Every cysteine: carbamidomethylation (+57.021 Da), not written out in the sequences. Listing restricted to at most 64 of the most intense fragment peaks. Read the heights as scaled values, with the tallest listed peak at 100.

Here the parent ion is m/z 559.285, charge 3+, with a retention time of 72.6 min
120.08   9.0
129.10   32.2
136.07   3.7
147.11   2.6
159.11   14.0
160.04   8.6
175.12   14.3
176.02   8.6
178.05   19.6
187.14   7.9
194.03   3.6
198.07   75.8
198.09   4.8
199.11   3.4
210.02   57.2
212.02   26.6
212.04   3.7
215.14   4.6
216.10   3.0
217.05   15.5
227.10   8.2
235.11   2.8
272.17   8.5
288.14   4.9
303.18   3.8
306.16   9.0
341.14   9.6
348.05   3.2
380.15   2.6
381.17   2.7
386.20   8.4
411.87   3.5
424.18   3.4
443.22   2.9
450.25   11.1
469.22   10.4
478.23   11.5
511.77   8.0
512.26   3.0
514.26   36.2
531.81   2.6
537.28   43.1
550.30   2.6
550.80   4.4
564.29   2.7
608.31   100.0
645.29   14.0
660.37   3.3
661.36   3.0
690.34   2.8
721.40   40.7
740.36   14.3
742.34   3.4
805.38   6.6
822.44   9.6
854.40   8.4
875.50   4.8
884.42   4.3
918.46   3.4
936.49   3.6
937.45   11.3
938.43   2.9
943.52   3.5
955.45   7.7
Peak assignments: 175.12: y1, 303.18: y2, 450.25: y3, 537.28: y4, 608.31: y5, 721.40: y6, 822.44: y7, 936.49: y8, 443.22: b5, 514.26: b6, 306.16: b7(2+), 740.36: b8, 854.40: b9, 955.45: b10, 478.23: b10(2+), 120.08: b3-H2O(2+), 937.45: b10-H2O, 938.43: b10-NH3, 469.22: b10-H2O(2+), 187.14: internal TL-CO, 198.09: internal NT-H2O, 199.11: internal PE-CO, 215.14: internal TL, 216.10: internal NT, 227.10: internal PE, 235.11: internal SF, 341.14: internal PEN, 386.20: internal AKGE
Possible sequences:
#1 GAKGEAPENTLASFQR (99%)
Monoisotopic mass: 1674.8325 Da
Matched intensity: 52%
Source protein: Probable phosphodiesterase (PA2990, Q9HZL4)
Taxon: Pseudomonas aeruginosa
Measured neutral mass: 1674.833 Da
Order not fixed by the main ion series: G1-E5

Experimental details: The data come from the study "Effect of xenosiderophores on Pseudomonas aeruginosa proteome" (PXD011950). The sample derives from Pseudomonas aeruginosa PAO1. Sample conditions: strain: PAO1; material: cell lysate; medium: iron-starvation medium. Peptides were produced with trypsin as the protease. Mass spectrometer used: Q Exactive.